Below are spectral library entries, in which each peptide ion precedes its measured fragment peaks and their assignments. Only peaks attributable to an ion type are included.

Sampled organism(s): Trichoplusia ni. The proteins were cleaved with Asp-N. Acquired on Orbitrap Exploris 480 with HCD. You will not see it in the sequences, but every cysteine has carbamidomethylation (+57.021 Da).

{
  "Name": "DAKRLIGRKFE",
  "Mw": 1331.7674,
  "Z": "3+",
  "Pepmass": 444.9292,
  "MZ": [120.0809,130.0501,148.0606,159.0766,187.0712,295.1300,382.9084,406.5875,438.9265,439.2555,455.7827,501.2996,509.8097,519.8307,564.8533,565.3471,573.8594,584.3561,593.3650,600.8671,609.3777,618.3372,636.3474,749.4308,862.5119],
  "rel_int": [19,10,25,41,8,5,4,100,18,49,5,6,12,14,6,23,83,7,5,5,28,4,33,9,5],
  "label": ["immonium F","y1-H2O","y1","a2","b2","y2","y9+++","y10+++","precursor-H2O+++","precursor-NH3+++","b8++","y8-NH3++","y8++","b9++","y9-H2O++","y9-NH3++","y9++","b5","b10++","y10-NH3++","y10++","y5-H2O","y5","y6","y7"]
}
Certainty: 0.99

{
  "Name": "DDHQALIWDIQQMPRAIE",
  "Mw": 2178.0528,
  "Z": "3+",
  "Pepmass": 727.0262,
  "MZ": [159.0920,302.1144,496.1791,567.2179,585.3385,680.3009,716.3793,765.3950,793.3868,844.4361,955.4730,972.4966,1094.4979],
  "rel_int": [74,38,22,72,81,100,54,18,99,69,30,60,49],
  "label": ["immonium W","internal WD","b4","b5","y5","b6","y6","a7","b7","y7","y8-NH3","y8","b9"]
}
Certainty: 0.99

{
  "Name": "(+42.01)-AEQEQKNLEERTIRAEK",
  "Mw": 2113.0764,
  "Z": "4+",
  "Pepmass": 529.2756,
  "MZ": [129.1025,147.1129,496.2851,501.7898,566.3124,613.6482,622.8538,624.6676,625.0024,667.6860,668.0217,679.8730,743.9235,807.9548,872.4709],
  "rel_int": [41,22,31,82,39,73,49,32,42,70,96,100,74,39,75],
  "label": ["y1-H2O","y1","y12+++","y8++","y9++","b15+++","y10++","y15+++","y15+++ isotope","y16+++","y16+++ isotope","y11++","y12++","y13++","y14++"]
}
Certainty: 0.99